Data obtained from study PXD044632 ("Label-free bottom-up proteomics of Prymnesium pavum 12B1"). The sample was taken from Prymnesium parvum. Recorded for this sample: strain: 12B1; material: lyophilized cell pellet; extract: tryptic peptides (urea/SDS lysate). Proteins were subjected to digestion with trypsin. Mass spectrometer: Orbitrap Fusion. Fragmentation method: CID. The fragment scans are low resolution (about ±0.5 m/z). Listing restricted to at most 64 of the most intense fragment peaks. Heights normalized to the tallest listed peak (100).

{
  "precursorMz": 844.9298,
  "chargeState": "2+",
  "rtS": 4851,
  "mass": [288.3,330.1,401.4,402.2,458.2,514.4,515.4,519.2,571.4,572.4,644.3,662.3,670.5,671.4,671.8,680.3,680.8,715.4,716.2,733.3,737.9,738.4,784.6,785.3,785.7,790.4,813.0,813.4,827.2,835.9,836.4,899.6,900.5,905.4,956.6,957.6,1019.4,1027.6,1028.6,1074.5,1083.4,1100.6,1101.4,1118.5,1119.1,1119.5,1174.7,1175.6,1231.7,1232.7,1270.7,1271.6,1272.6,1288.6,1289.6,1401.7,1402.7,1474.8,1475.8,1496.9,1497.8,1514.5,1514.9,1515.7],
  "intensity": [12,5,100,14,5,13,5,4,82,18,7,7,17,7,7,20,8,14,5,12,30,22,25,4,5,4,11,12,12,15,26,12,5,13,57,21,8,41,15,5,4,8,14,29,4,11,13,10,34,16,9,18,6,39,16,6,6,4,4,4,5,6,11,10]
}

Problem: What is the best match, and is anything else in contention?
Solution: TLDQGM[Oxidation]AGDNVGILIR
Probability: 99%

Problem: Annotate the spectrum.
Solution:
  288.3 y2
  330.1 b3
  401.4 y3
  402.2 y3 13C
  458.2 b4
  514.4 y4
  571.4 y5
  572.4 y5 13C
  644.3 b6-H2O
  662.3 b6
  670.5 y6
  671.4 y6 13C
  680.3 y13²⁺
  715.4 b7-H2O
  733.3 b7
  737.9 y14²⁺
  784.6 y7
  790.4 b8
  835.9 precursor-H2O²⁺
  899.6 y8
  900.5 y8 13C
  905.4 b9
  956.6 y9
  957.6 y9 13C
  1019.4 b10
  1027.6 y10
  1028.6 y10 13C
  1100.6 b11-H2O
  1101.4 b11-NH3
  1118.5 b11
  1174.7 y11
  1175.6 b12
  1231.7 y12
  1232.7 y12 13C
  1270.7 b13-H2O
  1271.6 b13-NH3
  1272.6 b13-NH3 13C
  1288.6 b13
  1289.6 b13 13C
  1401.7 b14
  1402.7 b14 13C
  1474.8 y14
  1475.8 y14 13C
  1496.9 b15-H2O
  1497.8 b15-NH3
  1514.9 b15